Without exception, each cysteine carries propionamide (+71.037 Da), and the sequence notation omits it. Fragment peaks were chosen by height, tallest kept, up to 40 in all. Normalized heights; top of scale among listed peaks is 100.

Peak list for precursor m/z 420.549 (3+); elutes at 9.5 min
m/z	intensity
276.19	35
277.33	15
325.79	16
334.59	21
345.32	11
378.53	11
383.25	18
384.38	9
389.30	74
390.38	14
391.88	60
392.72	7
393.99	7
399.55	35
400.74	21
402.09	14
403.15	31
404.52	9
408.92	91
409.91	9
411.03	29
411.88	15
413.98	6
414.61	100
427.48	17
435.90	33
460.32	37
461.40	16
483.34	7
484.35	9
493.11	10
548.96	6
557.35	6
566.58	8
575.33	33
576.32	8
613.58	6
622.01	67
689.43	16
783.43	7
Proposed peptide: QKNEANDAITR (confidence 99%)
Modifications: none | Molecular formula: C50H86N18O20 | Matched intensity: 43% | Cleavages seen: 6 of 10 | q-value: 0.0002 | Stretches of unproven order: K2-A5, T10-R11
Peak assignments:
276.19	35	y2
277.33	15	unassigned
325.79	16	unassigned
334.59	21	unassigned
345.32	11	y6^2
378.53	11	unassigned
383.25	18	unassigned
384.38	9	unassigned
389.30	74	y3
390.38	14	y3 isotope
391.88	60	b7-H2O^2
392.72	7	unassigned
393.99	7	unassigned
399.55	35	unassigned
400.74	21	unassigned
402.09	14	unassigned
403.15	31	unassigned
404.52	9	unassigned
408.92	91	unassigned
409.91	9	unassigned
411.03	29	unassigned
411.88	15	unassigned
413.98	6	unassigned
414.61	100	precursor-H2O^3
427.48	17	unassigned
435.90	33	unassigned
460.32	37	y4
461.40	16	unassigned
483.34	7	b4-NH3
484.35	9	unassigned
493.11	10	unassigned
548.96	6	unassigned
557.35	6	unassigned
566.58	8	y10^2
575.33	33	y5
576.32	8	y5 isotope
613.58	6	unassigned
622.01	67	unassigned
689.43	16	y6
783.43	7	b7-NH3

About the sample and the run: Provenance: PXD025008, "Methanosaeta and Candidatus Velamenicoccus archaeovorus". Sample conditions: run type: fraction series; organism: Methanosaeta and Candidatus Velamenicoccus archaeovorus (enrichment culture); material: cells; medium: methanogenic medium with limonene as carbon source; extract: 10 000 S pellet (10kS cells); fraction: gel slice 02. Peptides were produced with trypsin as the protease. Acquisition: CID on LTQ Orbitrap Velos. Low-resolution MS/MS; allow 0.5 m/z on fragment masses.